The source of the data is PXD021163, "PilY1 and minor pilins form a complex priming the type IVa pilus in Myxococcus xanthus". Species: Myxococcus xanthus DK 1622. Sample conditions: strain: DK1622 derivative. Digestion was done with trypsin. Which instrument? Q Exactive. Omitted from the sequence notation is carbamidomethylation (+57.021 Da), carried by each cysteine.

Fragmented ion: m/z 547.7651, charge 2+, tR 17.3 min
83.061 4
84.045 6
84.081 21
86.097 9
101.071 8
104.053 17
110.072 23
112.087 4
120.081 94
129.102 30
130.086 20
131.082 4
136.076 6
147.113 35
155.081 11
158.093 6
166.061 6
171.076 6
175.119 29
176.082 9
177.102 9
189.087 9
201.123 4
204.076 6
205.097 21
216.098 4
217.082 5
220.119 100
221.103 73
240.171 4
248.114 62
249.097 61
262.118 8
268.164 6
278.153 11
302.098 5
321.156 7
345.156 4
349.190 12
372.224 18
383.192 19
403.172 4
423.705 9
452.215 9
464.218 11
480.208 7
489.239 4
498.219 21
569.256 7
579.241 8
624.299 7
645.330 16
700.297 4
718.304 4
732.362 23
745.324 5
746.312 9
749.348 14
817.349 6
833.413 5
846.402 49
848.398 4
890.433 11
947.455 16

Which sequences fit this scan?
FGGTSVGNAER
Confidence in the match: firm

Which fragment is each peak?
175.119 = y1, 489.239 = y4, 645.330 = y6, 732.362 = y7, 833.413 = y8, 890.433 = y9, 947.455 = y10, 205.097 = b2, 262.118 = b3, 158.093 = y1-NH3, 345.156 = b4-H2O, 177.102 = a2, 216.098 = int. GGT, 84.045 = immonium E-H2O, 112.087 = immonium R-NH3, 120.081 = immonium F